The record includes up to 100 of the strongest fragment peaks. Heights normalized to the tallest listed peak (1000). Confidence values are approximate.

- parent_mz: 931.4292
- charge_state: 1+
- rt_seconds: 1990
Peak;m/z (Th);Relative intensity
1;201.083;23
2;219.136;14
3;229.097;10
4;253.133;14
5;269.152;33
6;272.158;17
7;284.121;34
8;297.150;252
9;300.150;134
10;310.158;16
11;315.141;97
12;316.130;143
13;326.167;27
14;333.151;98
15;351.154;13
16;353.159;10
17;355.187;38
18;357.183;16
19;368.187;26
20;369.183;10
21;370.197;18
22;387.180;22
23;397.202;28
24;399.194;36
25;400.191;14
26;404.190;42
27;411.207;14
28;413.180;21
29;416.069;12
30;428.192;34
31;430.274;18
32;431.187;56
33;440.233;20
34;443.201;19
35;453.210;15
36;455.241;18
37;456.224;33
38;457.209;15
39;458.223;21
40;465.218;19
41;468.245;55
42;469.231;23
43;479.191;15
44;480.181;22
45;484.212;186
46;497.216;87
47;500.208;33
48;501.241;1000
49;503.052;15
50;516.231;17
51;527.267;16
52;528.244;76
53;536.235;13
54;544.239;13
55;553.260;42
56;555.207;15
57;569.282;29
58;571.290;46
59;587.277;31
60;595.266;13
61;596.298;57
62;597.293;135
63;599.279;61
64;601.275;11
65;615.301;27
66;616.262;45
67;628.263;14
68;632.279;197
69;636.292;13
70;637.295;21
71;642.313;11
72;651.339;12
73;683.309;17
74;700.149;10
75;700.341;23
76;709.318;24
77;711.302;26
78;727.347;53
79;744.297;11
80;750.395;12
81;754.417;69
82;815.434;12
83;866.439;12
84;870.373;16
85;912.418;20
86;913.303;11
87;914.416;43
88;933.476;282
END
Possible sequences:
1) AEVMPAQW (99%)
Formula: C42H62N10O12S; Theoretical neutral mass: 930.4269 Da; Matched intensity: 55%; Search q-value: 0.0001; Protein match: Glutamine synthetase (GLUL, P15104); Position in protein: 195-202; Species: Homo sapiens
Ion assignments: 201.083 b2; 229.097 int. MP; 272.158 a3; 297.150 int. PAQ; 300.150 b3; 315.141 y2-H2O; 333.151 y2; 404.190 y3; 413.180 b4-H2O; 428.192 int. MPAQ; 431.187 b4; 457.209 int. EVMP; 484.212 y4-NH3; 501.241 y4; 528.244 b5; 571.290 a6; 599.279 b6; 632.279 y5; 709.318 b7-H2O; 727.347 b7; 914.416 p-NH3

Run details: The sample is from Homo sapiens. Experimental condition: material: pleural effusion cells; clinical group: epithelioid malignant pleural mesothelioma; extract: HLA class I peptides (W6/32 immunoprecipitation). No protease was used to prepare these peptides. Instrument | Bruker Daltonics timsTOF series.